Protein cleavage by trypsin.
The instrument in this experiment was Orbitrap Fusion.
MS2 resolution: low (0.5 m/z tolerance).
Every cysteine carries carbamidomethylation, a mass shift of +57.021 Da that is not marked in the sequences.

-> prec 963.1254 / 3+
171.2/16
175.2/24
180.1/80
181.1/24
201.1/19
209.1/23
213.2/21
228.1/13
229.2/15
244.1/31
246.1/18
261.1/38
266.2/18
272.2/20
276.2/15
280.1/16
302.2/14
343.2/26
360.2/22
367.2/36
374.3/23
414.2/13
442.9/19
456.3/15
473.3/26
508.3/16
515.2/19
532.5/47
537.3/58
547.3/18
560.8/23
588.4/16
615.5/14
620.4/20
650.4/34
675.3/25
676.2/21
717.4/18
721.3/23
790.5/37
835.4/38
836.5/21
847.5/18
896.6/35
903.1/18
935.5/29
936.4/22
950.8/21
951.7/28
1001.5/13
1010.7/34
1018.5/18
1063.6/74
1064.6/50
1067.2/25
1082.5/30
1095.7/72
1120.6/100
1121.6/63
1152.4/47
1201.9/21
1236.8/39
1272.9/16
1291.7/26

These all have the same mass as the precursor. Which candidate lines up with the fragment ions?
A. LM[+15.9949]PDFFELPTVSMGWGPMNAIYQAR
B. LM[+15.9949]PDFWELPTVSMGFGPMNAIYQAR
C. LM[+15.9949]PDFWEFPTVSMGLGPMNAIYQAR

It's C: LM[+15.9949]PDFWEFPTVSMGLGPMNAIYQAR. b and y ions with a match: 15 for A, 15 for B and 17 for C.

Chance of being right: 99%
Fragment assignments: 175.2 = y1; 229.2 = y2-NH3; 246.1 = y2; 261.1 = b2; 374.3 = y3; 473.3 = b4; 532.5 = y9^2; 537.3 = y4; 560.8 = y10^2; 620.4 = b5; 650.4 = y5; 721.3 = y6; 790.5 = b13-H2O^2; 835.4 = y7; 836.5 = y7 isotope; 935.5 = b7; 936.4 = b7 isotope; 1063.6 = y9; 1064.6 = y9 isotope; 1082.5 = b8; 1120.6 = y10; 1121.6 = y10 isotope